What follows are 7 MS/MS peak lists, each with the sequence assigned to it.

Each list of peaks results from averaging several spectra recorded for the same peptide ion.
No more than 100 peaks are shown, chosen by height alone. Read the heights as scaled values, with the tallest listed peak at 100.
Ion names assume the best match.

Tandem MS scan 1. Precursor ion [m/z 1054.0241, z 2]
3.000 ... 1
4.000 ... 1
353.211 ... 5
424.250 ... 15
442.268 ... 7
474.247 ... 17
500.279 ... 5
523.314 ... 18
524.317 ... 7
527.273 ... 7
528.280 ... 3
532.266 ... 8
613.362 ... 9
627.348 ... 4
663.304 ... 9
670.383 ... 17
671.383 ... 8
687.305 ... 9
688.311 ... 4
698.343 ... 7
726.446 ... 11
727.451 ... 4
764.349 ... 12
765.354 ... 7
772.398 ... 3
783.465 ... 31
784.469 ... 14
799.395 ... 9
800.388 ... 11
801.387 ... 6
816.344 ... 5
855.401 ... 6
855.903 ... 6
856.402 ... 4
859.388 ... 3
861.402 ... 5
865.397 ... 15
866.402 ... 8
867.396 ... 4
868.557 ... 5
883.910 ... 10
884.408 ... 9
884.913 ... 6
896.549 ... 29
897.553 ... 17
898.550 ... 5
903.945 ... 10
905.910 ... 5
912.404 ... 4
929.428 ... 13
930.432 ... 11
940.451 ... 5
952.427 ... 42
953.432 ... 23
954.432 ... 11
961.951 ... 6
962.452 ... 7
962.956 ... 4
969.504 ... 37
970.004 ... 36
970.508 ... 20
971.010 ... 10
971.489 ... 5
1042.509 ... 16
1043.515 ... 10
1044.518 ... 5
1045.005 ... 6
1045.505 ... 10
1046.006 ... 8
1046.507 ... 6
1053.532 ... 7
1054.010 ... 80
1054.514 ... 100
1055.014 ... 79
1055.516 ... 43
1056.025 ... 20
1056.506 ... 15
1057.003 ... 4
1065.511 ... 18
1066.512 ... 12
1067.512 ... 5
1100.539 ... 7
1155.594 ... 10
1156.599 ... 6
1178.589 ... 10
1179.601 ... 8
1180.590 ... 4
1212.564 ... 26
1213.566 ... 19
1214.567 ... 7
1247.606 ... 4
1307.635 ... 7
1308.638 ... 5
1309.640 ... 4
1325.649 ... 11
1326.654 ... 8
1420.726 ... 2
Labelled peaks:
b5 527.27
b5 M+1 528.28
y4 532.27
y5 663.30
b6 687.31
b6 M+1 688.31
y6 764.35
y6 M+1 765.35
a7 772.40
b7 800.39
b7 M+1 801.39
y7 865.40
y7 M+1 866.40
y7 M+2 867.40
b8-NH3 912.40
b8 929.43
b8 M+1 930.43
y8 952.43
y8 M+1 953.43
y8 M+2 954.43
y16^2+ 961.95
y16^2+ M+1 962.45
y16^2+ M+2 962.96
b9 1042.51
b9 M+1 1043.52
b9 M+2 1044.52
parent-H2O^2+ 1045.01
parent-NH3^2+ 1045.51
parent-NH3^2+ M+1 1046.01
parent-NH3^2+ M+2 1046.51
parent^2+ 1054.01
parent^2+ M+1 1054.51
parent^2+ M+2 1055.01
parent^2+ M+3 1055.52
y9 1065.51
y9 M+1 1066.51
y9 M+2 1067.51
b10 1155.59
b10 M+1 1156.60
y10 1178.59
y10 M+1 1179.60
y10 M+2 1180.59
y11 1307.64
y11 M+1 1308.64
y11 M+2 1309.64
b12-H2O 1325.65
b12-H2O M+1 1326.65
y12 1420.73
Peptide call: LAINDC(cam)LELLSTTMDELR (confidence 99%)

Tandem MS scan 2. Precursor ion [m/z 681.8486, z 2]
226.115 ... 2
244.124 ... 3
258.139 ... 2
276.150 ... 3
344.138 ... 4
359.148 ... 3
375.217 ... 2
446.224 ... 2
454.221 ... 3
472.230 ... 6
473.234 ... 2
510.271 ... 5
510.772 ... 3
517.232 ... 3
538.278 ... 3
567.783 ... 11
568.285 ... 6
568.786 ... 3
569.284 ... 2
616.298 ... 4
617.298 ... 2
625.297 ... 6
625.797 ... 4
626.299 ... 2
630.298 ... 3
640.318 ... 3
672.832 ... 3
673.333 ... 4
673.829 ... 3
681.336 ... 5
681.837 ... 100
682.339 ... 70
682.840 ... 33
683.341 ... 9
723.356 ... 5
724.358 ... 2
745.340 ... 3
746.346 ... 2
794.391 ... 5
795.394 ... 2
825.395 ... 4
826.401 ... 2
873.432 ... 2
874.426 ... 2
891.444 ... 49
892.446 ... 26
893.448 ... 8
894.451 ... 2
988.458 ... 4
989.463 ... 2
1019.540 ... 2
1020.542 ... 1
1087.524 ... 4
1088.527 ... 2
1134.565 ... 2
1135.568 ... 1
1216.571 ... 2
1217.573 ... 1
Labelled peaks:
internal PAG 226.12
internal DK 244.12
y2-H2O 258.14
y2 276.15
b3 344.14
internal DDK 359.15
y3 375.22
y8^2+ 446.22
b4-H2O 454.22
b4 472.23
b4 M+1 473.23
y9^2+ 510.27
y9^2+ M+1 510.77
internal PAGQY 517.23
y4 538.28
y10^2+ 567.78
y10^2+ M+1 568.29
y10^2+ M+2 568.79
y10^2+ M+3 569.28
internal PAGQYV 616.30
internal PAGQYV M+1 617.30
y11^2+ 625.30
y11^2+ M+1 625.80
y11^2+ M+2 626.30
b6 640.32
parent-H2O^2+ 672.83
parent-H2O^2+ M+1 673.33
parent-H2O^2+ M+2 673.83
parent^2+ 681.84
parent^2+ M+1 682.34
parent^2+ M+2 682.84
parent^2+ M+3 683.34
y6 723.36
y6 M+1 724.36
y7 794.39
y7 M+1 795.39
b8 825.40
b8 M+1 826.40
y8-H2O 873.43
y8-H2O M+1 874.43
y8 891.44
y8 M+1 892.45
y8 M+2 893.45
y8 M+3 894.45
b9 988.46
b9 M+1 989.46
y9 1019.54
y9 M+1 1020.54
b10 1087.52
b10 M+1 1088.53
y10 1134.57
y10 M+1 1135.57
b11 1216.57
b11 M+1 1217.57
Peptide call: LDDKPAGQYVEK (confidence 99%)

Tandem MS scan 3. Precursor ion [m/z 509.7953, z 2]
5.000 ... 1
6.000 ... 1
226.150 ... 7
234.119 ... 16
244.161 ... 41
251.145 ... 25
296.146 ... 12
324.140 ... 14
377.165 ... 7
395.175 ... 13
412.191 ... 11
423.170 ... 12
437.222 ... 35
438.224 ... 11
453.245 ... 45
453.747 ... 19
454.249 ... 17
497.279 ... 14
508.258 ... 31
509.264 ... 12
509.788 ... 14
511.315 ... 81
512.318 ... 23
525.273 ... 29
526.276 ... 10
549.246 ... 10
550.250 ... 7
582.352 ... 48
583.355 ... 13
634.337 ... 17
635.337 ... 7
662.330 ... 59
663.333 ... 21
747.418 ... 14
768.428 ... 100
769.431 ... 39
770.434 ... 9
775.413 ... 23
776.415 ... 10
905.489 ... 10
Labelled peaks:
y2-H2O 226.15
y2 244.16
b2 251.15
internal HW-CO 296.15
internal HW 324.14
internal HWA 395.18
internal WAPG 412.19
b3 437.22
b3 M+1 438.22
y8^2+ 453.25
y8^2+ M+1 453.75
y8^2+ M+2 454.25
parent^2+ 509.79
y6 582.35
y6 M+1 583.36
a6 634.34
a6 M+1 635.34
b6 662.33
b6 M+1 663.33
a7 747.42
y7 768.43
y7 M+1 769.43
y7 M+2 770.43
b7 775.41
b7 M+1 776.42
y8 905.49
Peptide call: IHWAPGLPK (confidence 98%)

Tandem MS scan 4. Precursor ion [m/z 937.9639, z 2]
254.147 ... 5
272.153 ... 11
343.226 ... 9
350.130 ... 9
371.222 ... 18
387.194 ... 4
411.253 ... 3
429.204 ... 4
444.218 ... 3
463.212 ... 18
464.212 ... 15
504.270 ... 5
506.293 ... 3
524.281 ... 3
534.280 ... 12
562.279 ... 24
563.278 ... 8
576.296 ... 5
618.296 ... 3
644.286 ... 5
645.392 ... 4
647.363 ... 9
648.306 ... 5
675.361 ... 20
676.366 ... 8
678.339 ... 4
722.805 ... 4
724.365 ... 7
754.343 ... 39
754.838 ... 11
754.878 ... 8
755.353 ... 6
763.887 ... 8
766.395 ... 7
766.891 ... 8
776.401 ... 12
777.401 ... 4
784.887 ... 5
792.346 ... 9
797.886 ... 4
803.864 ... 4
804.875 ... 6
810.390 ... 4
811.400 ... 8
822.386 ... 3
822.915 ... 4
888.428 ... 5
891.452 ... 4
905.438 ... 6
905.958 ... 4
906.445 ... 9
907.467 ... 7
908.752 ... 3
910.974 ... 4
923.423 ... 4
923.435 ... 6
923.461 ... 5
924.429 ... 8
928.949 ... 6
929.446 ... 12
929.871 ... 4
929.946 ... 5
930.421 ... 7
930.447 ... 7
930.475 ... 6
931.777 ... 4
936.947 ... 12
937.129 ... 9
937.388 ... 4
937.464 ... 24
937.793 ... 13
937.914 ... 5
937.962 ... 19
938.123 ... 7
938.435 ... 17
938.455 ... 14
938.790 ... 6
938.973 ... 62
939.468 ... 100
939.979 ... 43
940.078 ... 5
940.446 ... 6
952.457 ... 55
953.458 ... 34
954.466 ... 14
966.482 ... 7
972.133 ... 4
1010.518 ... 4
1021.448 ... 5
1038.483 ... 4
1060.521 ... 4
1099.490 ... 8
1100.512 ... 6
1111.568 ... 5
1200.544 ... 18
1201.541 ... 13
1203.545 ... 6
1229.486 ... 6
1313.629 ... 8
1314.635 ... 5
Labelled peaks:
b3 350.13
b4 463.21
y4 504.27
a5 534.28
b5 562.28
b5 M+1 563.28
a6 647.36
y11-H2O^2+ 648.31
b6 675.36
b6 M+1 676.37
y13-NH3^2+ 754.88
b7 776.40
b7 M+1 777.40
b8-H2O 905.44
parent-CH4SO^2+ 905.96
parent-CH4SO^2+ M+1 906.45
b8 923.44
parent-H2O^2+ 928.95
parent-NH3^2+ 929.45
parent-NH3^2+ M+1 929.95
parent-NH3^2+ M+2 930.45
parent^2+ 937.96
parent^2+ M+1 938.46
y8 952.46
y8 M+1 953.46
y8 M+2 954.47
y9 1099.49
y10 1200.54
y10 M+1 1201.54
y11 1313.63
y11 M+1 1314.64
Peptide call: GYELVLTM(ox)PSYTSLER (confidence 99%)

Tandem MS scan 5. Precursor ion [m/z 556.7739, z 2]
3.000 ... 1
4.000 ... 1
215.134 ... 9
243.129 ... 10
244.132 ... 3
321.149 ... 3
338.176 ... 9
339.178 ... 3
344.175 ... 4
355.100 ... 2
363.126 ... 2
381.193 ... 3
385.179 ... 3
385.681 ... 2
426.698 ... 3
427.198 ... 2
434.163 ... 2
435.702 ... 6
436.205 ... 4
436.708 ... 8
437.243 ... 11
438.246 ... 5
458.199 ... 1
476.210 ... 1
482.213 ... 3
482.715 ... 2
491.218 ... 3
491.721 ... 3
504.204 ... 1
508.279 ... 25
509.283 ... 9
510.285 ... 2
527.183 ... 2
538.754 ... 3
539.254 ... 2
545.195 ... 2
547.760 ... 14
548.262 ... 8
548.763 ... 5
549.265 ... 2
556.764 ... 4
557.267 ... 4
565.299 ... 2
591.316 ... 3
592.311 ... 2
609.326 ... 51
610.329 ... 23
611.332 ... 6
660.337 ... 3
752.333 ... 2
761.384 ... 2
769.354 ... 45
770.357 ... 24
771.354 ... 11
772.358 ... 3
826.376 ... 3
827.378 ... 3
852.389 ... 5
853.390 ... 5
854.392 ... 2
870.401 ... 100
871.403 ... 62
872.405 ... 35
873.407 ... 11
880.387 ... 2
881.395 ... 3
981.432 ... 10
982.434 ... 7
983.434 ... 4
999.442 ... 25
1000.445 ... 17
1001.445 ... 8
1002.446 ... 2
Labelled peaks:
a2 215.13
b2 243.13
b2 M+1 244.13
y2-NH3 321.15
y2 338.18
y2 M+1 339.18
b3 344.18
internal TC(cam)T 363.13
y6^2+ 385.18
y6^2+ M+1 385.68
y7-H2O^2+ 426.70
y7-H2O^2+ M+1 427.20
internal TC(cam)TA 434.16
y7^2+ 435.70
y7^2+ M+1 436.21
y3 437.24
y3 M+1 438.25
a4 476.21
y8-H2O^2+ 491.22
y8-H2O^2+ M+1 491.72
b4 504.20
y4 508.28
y4 M+1 509.28
y4 M+2 510.29
parent-H2O^2+ 547.76
parent-H2O^2+ M+1 548.26
parent-H2O^2+ M+2 548.76
parent-H2O^2+ M+3 549.27
parent^2+ 556.76
parent^2+ M+1 557.27
y5-H2O 591.32
y5-H2O M+1 592.31
y5 609.33
y5 M+1 610.33
y5 M+2 611.33
y6-NH3 752.33
y6 769.35
y6 M+1 770.36
y6 M+2 771.35
y6 M+3 772.36
y7-H2O 852.39
y7-H2O M+1 853.39
y7-H2O M+2 854.39
y7 870.40
y7 M+1 871.40
y7 M+2 872.41
y7 M+3 873.41
y8-H2O 981.43
y8-H2O M+1 982.43
y8-H2O M+2 983.43
y8 999.44
y8 M+1 1000.45
y8 M+2 1001.45
y8 M+3 1002.45
Peptide call: LETC(cam)TAVYR (confidence 99%)

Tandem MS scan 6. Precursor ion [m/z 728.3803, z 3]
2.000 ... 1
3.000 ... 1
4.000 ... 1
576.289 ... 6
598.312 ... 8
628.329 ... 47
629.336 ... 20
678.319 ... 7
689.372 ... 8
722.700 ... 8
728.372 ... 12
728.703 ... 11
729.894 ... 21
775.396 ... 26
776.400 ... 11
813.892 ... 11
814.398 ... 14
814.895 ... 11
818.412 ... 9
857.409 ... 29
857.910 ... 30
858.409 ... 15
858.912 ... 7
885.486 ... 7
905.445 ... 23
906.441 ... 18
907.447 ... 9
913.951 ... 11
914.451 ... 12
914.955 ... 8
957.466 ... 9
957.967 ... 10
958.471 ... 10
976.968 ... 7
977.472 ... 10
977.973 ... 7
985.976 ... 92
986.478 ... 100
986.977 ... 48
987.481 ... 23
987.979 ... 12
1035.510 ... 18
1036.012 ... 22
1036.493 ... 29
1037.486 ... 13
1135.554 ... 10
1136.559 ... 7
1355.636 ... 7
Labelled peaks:
y5 576.29
y12^2+ 678.32
y6 689.37
parent-NH3^3+ 722.70
parent^3+ 728.37
parent^3+ M+1 728.70
y15^2+ 813.89
y15^2+ M+1 814.40
y15^2+ M+2 814.90
y7 818.41
y16^2+ 857.41
y16^2+ M+1 857.91
y16^2+ M+2 858.41
y16^2+ M+3 858.91
b10 885.49
y8 905.45
y8 M+1 906.44
y8 M+2 907.45
y17^2+ 913.95
y17^2+ M+1 914.45
y17^2+ M+2 914.96
y18^2+ 957.47
y18^2+ M+1 957.97
y18^2+ M+2 958.47
y19-H2O^2+ 976.97
y19-H2O^2+ M+1 977.47
y19-H2O^2+ M+2 977.97
y19^2+ 985.98
y19^2+ M+1 986.48
y19^2+ M+2 986.98
y19^2+ M+3 987.48
y20^2+ 1035.51
y20^2+ M+1 1036.01
y10 1135.55
y10 M+1 1136.56
y12 1355.64
Peptide call: IVGSLSGTLGYVMSELEDGKK (confidence 99%)

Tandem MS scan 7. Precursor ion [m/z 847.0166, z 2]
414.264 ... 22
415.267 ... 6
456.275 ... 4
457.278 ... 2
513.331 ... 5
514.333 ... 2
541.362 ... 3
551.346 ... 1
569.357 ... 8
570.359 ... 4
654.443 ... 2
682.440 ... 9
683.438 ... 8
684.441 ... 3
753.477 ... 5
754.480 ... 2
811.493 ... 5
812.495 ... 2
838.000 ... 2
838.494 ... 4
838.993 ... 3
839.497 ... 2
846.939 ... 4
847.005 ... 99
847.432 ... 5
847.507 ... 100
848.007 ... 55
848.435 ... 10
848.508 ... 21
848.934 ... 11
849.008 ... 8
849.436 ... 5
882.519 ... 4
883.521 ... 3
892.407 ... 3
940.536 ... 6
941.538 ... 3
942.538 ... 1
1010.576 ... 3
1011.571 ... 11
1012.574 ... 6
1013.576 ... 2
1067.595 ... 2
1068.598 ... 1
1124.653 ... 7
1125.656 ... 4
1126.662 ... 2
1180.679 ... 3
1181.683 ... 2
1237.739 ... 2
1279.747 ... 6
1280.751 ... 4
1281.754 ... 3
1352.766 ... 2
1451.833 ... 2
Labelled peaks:
y4 414.26
y4 M+1 415.27
b4 456.28
b4 M+1 457.28
y5 513.33
y5 M+1 514.33
a5 541.36
b5-H2O 551.35
b5 569.36
b5 M+1 570.36
a6 654.44
b6 682.44
b7 753.48
b7 M+1 754.48
y8 811.49
y8 M+1 812.50
parent-H2O^2+ 838.00
parent-NH3^2+ 838.49
parent-NH3^2+ M+1 838.99
parent-NH3^2+ M+2 839.50
parent^2+ 847.01
parent^2+ M+1 847.51
parent^2+ M+2 848.01
parent^2+ M+3 848.51
b8 882.52
b8 M+1 883.52
y9 940.54
y9 M+1 941.54
y9 M+2 942.54
b9 1010.58
y10 1011.57
y10 M+1 1012.57
y10 M+2 1013.58
b10 1067.60
b10 M+1 1068.60
y11 1124.65
y11 M+1 1125.66
y11 M+2 1126.66
b11 1180.68
b11 M+1 1181.68
y12 1237.74
b12 1279.75
b12 M+1 1280.75
b12 M+2 1281.75
y13 1352.77
y14 1451.83
Peptide call: KIVDILAEQGIVPGIK (confidence 99%)

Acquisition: Source organism: Zea mays. Method used for fragmentation: CID.